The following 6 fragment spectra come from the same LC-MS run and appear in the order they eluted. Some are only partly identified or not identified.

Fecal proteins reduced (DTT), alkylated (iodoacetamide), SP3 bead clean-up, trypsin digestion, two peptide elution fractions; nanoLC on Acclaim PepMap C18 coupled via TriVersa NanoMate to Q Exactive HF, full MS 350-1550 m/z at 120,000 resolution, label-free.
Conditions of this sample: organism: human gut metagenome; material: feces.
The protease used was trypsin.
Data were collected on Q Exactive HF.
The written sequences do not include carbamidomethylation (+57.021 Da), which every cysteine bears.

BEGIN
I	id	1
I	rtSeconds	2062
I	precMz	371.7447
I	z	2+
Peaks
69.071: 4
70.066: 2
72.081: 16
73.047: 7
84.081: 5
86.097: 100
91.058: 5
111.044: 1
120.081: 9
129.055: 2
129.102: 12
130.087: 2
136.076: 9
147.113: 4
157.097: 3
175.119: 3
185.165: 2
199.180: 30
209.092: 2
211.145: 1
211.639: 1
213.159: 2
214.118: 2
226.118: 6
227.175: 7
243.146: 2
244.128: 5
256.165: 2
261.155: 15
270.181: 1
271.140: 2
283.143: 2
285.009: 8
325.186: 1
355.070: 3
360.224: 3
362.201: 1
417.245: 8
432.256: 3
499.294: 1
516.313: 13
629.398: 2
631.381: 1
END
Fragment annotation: y1 +K 147.11; y2 +N 261.16; y5 +ALA 516.31; y6 +L 629.40; b2 +LL 227.18; y1-H2O 129.10; y1-NH3 130.09; y2-H2O 243.15; y2-NH3 244.13; a2 199.18; int(ALA) 256.17; imm. K-NH3 84.08; imm. L/I 86.10
Sequence: LLALANK 25%; IIVVGGGK 15%; ILVVGGGK 15%

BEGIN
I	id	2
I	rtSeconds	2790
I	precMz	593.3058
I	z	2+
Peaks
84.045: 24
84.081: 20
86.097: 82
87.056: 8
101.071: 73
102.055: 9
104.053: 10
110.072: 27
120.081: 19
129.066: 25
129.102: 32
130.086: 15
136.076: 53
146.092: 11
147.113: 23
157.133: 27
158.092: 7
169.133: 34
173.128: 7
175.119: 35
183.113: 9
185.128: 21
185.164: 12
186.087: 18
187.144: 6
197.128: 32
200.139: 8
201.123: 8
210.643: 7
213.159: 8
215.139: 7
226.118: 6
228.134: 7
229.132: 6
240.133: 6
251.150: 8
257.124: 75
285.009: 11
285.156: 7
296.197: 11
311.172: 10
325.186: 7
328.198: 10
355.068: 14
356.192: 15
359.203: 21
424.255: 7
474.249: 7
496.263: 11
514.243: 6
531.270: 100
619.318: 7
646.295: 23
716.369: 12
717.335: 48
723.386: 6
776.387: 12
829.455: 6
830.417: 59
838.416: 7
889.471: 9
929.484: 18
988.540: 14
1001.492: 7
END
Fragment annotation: -
Sequence: no reliable match

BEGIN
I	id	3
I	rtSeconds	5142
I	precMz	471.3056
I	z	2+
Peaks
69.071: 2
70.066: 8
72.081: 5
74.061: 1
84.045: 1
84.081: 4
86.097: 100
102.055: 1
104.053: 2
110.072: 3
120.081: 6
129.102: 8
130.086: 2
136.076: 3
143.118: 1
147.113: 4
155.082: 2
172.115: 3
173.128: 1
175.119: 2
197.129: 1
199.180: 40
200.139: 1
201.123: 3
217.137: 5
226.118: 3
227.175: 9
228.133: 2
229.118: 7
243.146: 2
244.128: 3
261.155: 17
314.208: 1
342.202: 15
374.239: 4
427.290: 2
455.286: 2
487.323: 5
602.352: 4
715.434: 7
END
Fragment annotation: y1 +K 147.11; y2 +N 261.16; y3 +I 374.24; y4 +I 487.32; y5 +D 602.35; y6 +I 715.43; b2 +IL 227.18; b4 +ID 455.29; y1-H2O 129.10; y1-NH3 130.09; y2-H2O 243.15; y2-NH3 244.13; a2 199.18; a4 427.29; int(IN-CO) 200.14; int(ID-CO) 201.12; int(IN) 228.13; int(ID) 229.12; int(LID) 342.20; imm. K-NH3 84.08; imm. L/I 86.10
Sequence: ILIDIINK 30%; IIIDLINK 30%; LLLDLINK 30%
These differ only by I and L, which have the same mass.

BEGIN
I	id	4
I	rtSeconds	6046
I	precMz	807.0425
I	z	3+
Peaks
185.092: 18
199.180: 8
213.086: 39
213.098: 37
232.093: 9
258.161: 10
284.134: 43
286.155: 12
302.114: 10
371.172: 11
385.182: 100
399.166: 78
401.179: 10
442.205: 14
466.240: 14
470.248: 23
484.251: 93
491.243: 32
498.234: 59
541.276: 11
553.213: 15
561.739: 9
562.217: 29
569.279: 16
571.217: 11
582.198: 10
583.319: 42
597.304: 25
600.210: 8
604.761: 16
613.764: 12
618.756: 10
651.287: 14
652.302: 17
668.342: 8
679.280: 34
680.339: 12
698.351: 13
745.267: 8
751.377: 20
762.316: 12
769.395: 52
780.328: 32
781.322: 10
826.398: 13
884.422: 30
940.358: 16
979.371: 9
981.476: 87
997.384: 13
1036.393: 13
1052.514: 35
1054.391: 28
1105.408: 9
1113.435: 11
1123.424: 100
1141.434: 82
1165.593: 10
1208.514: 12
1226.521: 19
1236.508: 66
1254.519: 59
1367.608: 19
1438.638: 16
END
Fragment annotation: -
Sequence: unassigned

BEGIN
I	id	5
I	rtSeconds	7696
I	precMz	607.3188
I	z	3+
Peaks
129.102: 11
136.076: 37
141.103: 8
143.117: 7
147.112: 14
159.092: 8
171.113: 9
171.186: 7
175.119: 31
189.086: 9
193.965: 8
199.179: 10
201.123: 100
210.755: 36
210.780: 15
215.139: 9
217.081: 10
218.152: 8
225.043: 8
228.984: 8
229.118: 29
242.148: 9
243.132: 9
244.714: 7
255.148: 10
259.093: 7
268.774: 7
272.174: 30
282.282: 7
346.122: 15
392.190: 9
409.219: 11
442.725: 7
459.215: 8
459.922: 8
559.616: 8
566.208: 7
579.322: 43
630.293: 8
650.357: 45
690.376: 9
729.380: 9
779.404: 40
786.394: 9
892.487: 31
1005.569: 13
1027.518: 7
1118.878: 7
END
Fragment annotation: y1 +R 175.12; y3 +FS 409.22; y5 +GL 579.32; y6 +A 650.36; y7 +E 779.40; y8 +L 892.49; y9 +I 1005.57; b2 +DL 229.12; y3-NH3 392.19; a2 201.12; int(GL-CO) 143.12; int(GL) 171.11; int(SE-CO) 189.09; int(EL-CO) 215.14; int(SE) 217.08; int(LQ) 242.15; int(EL) 243.13; int(EE) 259.09; int(SEE) 346.12
Sequence: DLSEELQILEAGLFSR 98%
Modifications: none
Calculated monoisotopic mass: 1818.9363 Da
Explained intensity: 57%
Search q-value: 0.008

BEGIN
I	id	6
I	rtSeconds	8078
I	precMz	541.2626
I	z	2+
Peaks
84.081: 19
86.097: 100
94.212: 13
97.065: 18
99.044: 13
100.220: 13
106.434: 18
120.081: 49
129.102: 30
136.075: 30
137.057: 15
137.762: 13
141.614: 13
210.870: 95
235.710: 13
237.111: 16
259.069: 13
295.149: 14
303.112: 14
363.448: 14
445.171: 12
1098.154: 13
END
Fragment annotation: -
Sequence: none found